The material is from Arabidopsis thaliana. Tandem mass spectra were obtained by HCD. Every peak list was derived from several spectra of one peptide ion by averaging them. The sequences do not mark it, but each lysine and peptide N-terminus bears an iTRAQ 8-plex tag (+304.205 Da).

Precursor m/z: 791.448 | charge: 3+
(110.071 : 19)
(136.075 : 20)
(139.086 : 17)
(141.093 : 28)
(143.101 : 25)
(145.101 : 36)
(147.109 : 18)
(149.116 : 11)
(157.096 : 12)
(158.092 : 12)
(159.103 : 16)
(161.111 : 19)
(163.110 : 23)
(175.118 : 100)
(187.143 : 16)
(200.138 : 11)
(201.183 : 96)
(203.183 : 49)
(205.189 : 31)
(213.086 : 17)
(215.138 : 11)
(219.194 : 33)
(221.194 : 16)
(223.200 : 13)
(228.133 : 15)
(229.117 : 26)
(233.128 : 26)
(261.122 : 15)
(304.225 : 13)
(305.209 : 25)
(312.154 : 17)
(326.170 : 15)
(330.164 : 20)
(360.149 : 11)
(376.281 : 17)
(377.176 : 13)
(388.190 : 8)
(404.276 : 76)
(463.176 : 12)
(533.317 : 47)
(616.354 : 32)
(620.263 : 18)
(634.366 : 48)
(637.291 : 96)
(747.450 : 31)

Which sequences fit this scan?
VETLLNLDTKPYSDR 0.99

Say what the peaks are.
175.12 = y1; 377.18 = y3; 637.29 = y5; 404.28 = b1; 533.32 = b2; 634.37 = b3; 747.45 = b4; 158.09 = y1-NH3; 360.15 = y3-NH3; 620.26 = y5-NH3; 616.35 = b3-H2O; 376.28 = a1; 187.14 = internal-TL-CO; 200.14 = internal-LN-CO; 215.14 = internal-TL; 228.13 = internal-LN; 229.12 = internal-LD; 233.13 = internal-PY-CO; 261.12 = internal-PY; 312.15 = internal-LDT-H2O; 330.16 = internal-LDT; 463.18 = internal-PYSD; 136.08 = imm. Y; 305.21 = intact tag

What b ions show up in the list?
b1, b2, b3 and b4.

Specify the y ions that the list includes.
y1, y3 and y5.

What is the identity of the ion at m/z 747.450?
The peak at m/z 747.450 is b4: the first 4 residues (VETL), charge 1+.